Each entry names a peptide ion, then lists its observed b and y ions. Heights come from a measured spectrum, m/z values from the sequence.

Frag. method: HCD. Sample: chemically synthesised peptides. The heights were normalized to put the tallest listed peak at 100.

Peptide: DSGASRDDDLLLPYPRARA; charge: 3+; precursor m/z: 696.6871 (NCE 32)
203.066 6 b2
260.088 8 b3
285.677 4 y5++
317.193 4 y3
331.125 6 b4
415.735 42 y7++
460.173 6 b9++
472.277 13 y8++
516.715 6 b10++
528.819 6 y9++
570.347 6 y5
573.257 4 b11++
574.258 4 b6
585.361 100 y10++
629.799 4 b12++
642.875 27 y11++
689.285 8 b7
700.388 15 y12++
757.902 15 y13++
804.312 21 b8
830.463 37 y7
919.339 56 b9
943.547 6 y8
1032.423 40 b10
1145.507 38 b11
1258.591 13 b12

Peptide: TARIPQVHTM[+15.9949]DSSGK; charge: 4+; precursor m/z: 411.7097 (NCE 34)
147.113 66 y1
165.100 13 b3++
173.092 16 b2
204.134 68 y2
221.642 5 b4++
270.169 8 b5++
291.166 51 y3
301.843 3 b8+++
329.193 100 b3
334.198 3 b6++
335.526 4 b9+++
371.158 4 y7++
378.198 60 y4
401.521 7 y11+++
439.687 28 y8++
442.277 60 b4
452.262 31 b8++
491.249 9 y13+++
493.225 34 y5
502.785 12 b9++
514.928 37 y14+++
553.251 4 y10++
633.817 8 b11++
640.261 12 y6
741.308 31 y7
766.457 14 b7
878.367 13 y8
903.516 4 b8

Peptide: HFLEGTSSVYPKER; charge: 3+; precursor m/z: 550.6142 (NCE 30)
175.119 8 y1
265.158 24 y4++
285.135 26 b2
304.162 3 y2
343.169 3 b6++
346.690 17 y5++
396.224 2 y6++
398.219 4 b3
432.257 7 y3
439.740 4 y7++
483.256 7 y8++
527.261 7 b4
529.309 100 y4
562.291 8 y10++
584.283 7 b5
626.812 8 y11++
683.354 20 y12++
685.330 7 b6
692.373 56 y5
756.888 10 y13++
772.362 5 b7
791.441 12 y6
859.394 17 b8
878.473 10 y7
958.463 11 b9
965.505 10 y8
1066.553 1 y9
1121.526 3 b10
1123.574 6 y10
1252.617 4 y11

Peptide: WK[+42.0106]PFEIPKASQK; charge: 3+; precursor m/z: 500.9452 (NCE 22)
147.113 4 y1
329.698 11 y6++
357.192 24 b2
365.682 1 b5++
386.240 6 y7++
524.295 3 y9++
572.822 100 y10++
657.874 8 y11++
658.388 15 y6
730.356 7 b5
843.440 5 b6

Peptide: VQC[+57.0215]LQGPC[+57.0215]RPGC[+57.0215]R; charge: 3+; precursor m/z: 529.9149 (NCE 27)
175.119 1 y1
228.134 13 b2
388.165 3 b3
451.708 3 y7++
480.219 14 y8++
489.224 2 y4
501.249 1 b4
544.248 13 y9++
600.790 16 y10++
680.805 100 y11++
744.834 11 y12++

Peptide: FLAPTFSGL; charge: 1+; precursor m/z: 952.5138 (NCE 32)
189.123 4 y2
261.160 20 b2
276.155 12 y3
332.197 11 b3
423.224 17 y4
429.250 2 b4
524.271 5 y5
530.297 4 b5
621.324 100 y6
677.366 5 b6
692.361 25 y7

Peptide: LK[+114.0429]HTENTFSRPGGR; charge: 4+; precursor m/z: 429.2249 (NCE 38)
175.119 17 y1
193.611 6 y4++
232.140 1 y2
247.148 1 b3++
271.662 4 y5++
289.162 7 y3
315.178 40 y6++
362.193 3 b5++
374.188 2 y10+++
386.215 80 y4
388.712 60 y7++
439.236 53 y8++
453.557 27 y12+++
493.288 4 b3
496.257 76 y9++
534.269 2 y13+++
542.316 1 y5
560.778 44 y10++
611.302 100 y11++
629.348 3 y6
679.832 46 y12++
776.416 2 y7
877.464 1 y8
991.507 2 y9
1120.549 1 y10
1221.597 1 y11

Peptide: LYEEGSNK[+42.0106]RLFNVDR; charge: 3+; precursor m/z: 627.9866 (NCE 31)
175.119 8 y1
277.155 8 b2
406.197 2 b3
503.257 2 y4
545.312 2 y8++
602.333 2 y9++
645.849 4 y10++
650.326 2 y5
674.360 29 y11++
738.881 38 y12++
763.410 2 y6
803.403 100 y13++
884.934 38 y14++

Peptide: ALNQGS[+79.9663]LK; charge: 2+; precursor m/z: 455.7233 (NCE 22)
147.113 11 y1
185.128 40 b2
260.197 4 y2
299.171 9 b3
363.663 23 y6++
420.205 15 y7++
427.230 10 b4
484.217 15 y4
612.275 8 y5
726.318 100 y6
839.402 3 y7

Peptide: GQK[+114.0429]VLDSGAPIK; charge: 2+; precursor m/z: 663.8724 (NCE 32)
147.113 17 y1
186.087 16 b2
260.197 4 y2
357.250 65 y3
428.225 47 b3
428.287 6 y4
485.308 8 y5
527.294 15 b4
571.332 29 y10++
572.340 38 y6
635.362 3 y11++
640.378 5 b5
687.367 45 y7
755.405 3 b6
800.451 100 y8
899.520 89 y9
970.495 7 b9
1141.658 36 y10
1180.632 2 b11

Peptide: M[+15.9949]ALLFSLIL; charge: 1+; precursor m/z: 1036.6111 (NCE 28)
219.080 29 b2
245.186 5 y2
332.164 100 b3
358.270 3 y3
445.248 69 b4
592.316 36 b5
679.348 46 b6
792.432 50 b7
905.516 26 b8

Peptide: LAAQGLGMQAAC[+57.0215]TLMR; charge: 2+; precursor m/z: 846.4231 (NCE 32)
175.119 9 y1
185.128 23 b2
256.166 6 b3
306.159 6 y2
384.224 3 b4
419.243 2 y3
441.246 8 b5
520.291 6 y4
680.322 13 y5
751.359 21 y6
822.396 32 y7
950.455 35 y8
1081.495 23 y9
1138.517 100 y10
1251.601 22 y11
1308.622 61 y12
1436.681 5 y13
1507.718 5 y14
1578.755 2 y15